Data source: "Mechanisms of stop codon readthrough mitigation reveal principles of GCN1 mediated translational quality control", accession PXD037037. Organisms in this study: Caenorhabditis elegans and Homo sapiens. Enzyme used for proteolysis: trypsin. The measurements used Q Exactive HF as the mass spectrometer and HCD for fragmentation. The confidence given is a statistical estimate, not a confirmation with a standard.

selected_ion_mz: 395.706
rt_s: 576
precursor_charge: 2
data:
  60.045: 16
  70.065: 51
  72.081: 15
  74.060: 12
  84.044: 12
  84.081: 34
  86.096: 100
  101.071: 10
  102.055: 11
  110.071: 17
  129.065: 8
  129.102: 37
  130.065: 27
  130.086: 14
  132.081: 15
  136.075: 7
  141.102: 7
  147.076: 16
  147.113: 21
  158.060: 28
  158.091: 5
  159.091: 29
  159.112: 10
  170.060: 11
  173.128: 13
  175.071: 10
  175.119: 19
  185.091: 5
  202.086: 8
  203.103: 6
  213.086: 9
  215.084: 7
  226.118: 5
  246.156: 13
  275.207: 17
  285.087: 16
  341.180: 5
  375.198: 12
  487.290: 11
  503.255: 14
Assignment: SSLQEAR, probability 0.99
Elemental formula: C31H55N11O13
Calculated monoisotopic mass: 789.3981 Da
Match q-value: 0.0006
Protein match: Exostosin-like 3 (EXTL3, O43909)
Position in protein: 355-361
Species: Homo sapiens
Measured neutral mass: 789.397 Da
Order taken from the database: none
Ion assignments:
mz,ion
86.096,imm. L/I
175.119,y1
147.076,a2
60.045,a1
503.255,y4
246.156,y2
375.198,y3
84.044,imm. E-H2O
102.055,imm. E
175.071,b2
101.071,imm. Q
158.091,y1-NH3